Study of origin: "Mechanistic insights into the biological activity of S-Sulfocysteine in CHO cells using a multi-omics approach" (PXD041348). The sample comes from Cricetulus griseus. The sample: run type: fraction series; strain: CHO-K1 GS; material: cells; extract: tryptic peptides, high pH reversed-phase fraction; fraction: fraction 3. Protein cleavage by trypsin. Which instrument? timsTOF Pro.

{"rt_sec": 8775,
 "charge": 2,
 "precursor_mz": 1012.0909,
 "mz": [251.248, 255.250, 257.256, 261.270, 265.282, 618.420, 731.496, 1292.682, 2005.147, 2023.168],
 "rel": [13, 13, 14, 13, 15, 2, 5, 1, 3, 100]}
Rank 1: [+304.2071]-LTVLPDELC[+57.0215]NLK[+304.2071]
Estimated probability: 60%
Fragment matches:
- b3, 618.42
- b4, 731.50
- y8, 1292.68
- precursor, 2023.17